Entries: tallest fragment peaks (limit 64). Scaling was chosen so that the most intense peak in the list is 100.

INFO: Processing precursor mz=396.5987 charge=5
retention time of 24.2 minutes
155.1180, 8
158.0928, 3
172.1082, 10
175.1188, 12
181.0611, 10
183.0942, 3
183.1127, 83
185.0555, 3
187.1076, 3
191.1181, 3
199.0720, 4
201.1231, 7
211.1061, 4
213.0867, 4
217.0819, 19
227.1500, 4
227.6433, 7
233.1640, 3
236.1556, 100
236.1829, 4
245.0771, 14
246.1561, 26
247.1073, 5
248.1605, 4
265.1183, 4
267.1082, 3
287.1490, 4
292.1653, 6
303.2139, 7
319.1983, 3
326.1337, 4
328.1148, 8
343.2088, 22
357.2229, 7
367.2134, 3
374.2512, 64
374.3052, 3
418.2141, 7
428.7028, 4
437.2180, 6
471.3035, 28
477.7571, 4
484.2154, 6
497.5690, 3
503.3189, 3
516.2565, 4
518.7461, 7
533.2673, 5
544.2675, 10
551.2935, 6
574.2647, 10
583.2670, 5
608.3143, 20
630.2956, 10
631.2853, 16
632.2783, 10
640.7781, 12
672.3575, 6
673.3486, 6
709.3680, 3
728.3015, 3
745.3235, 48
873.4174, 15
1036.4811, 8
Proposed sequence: EVDEYKNFRPDDPARK
Confidence: strong
Calculated mass: 1977.9545 Da | Precursor mass error: +1.3 ppm | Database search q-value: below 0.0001 | Protein match: Dynamin-1 (Dnm1, P39053) | Neutral mass: 1977.957 Da | Stretches of unproven order: E1-Y5, R9-D12, R15-K16
Ion assignments: a2 at 201.1231 | b2-H2O at 211.1061 | y4-NH3 2+ at 227.6433 | y4 2+ at 236.1556 | y2 at 303.2139 | b3-H2O at 326.1337 | internal-PDD at 328.1148 | y3-NH3 at 357.2229 | y3 at 374.2512 | y4 at 471.3035 | y8 2+ at 477.7571 | internal-RPDD at 484.2154 | internal-FRPD at 516.2565 | y9 2+ at 551.2935 | y10 2+ at 608.3143 | y11 2+ at 672.3575

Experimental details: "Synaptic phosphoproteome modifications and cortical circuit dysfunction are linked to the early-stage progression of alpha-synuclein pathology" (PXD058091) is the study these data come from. The material is from Mus musculus. Mice were injected in the cortex or striatum with mouse alpha-synuclein preformed fibrils (PFFs) or monomeric alpha-synuclein as control to model early synucleinopathy. Phosphoproteomics of sensorimotor cortex homogenates 3 months post-injection compares PFF- versus monomer-injected animals for each injection site. Recorded for this sample: strain: C57; material: sensorimotor cortex homogenate; treatment: alpha-synuclein preformed fibrils; time: 3 months post-injection; extract: phosphopeptide enrichment (PolyMAC). The enzyme used for digestion was trypsin. The peptide ions were fragmented by HCD; the mass spectrometer was Orbitrap Fusion Lumos.